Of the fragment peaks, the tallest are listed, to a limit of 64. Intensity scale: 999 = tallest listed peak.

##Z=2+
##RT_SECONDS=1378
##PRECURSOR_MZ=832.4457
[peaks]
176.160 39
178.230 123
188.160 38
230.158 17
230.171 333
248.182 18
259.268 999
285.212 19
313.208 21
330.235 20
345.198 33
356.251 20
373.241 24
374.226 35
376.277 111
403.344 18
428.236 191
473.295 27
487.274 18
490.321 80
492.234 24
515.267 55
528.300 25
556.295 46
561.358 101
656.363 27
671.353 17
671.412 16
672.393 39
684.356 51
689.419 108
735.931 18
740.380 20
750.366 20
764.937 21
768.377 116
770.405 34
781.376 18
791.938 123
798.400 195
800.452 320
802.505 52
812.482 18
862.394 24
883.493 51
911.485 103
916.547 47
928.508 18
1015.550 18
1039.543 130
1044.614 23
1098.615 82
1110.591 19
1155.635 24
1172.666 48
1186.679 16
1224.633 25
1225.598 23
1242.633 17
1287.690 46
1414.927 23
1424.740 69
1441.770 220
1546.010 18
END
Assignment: [+229.1629]-M[+15.9949]DQQNIQANK[+229.1629] [confident]
Mods: a TMT 6/10/11-plex tag on the N-terminus, oxidation on M1 and a TMT 6/10/11-plex tag on K10
Chemical formula: C63[13C]8H120N18[15N]2O23S
Theoretical neutral mass: 1662.8765 Da
Share of listed intensity explained: 46%
Cleavages seen: 9 of 9
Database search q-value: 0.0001
Measured neutral mass: 1662.877 Da
Stretches of unproven order: none
Assigned peaks: whole tag 230.171; y1 376.277; b2-CH4SO 428.236; y2-NH3 473.295; y2 490.321; b2 492.234; b3-CH4SO 556.295; y3 561.358; y4-H2O 671.412; y4-NH3 672.393; b4-CH4SO 684.356; y4 689.419; b5-CH4SO 798.400; parent-CH4SO++ 800.452; y5 802.505; b5 862.394; b6-CH4SO 911.485; y6 916.547; b7-CH4SO 1039.543; y7 1044.614; y8-NH3 1155.635; y8 1172.666; y9 1287.690

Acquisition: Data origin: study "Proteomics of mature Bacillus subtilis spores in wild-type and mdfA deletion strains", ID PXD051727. The analysed material came from Bacillus subtilis PY79. Recorded for this sample: strain: PY79; material: mature spores; extract: high pH reversed-phase peptide fraction; fraction: 3. Proteins were proteolysed with trypsin. Instrument: Orbitrap Fusion.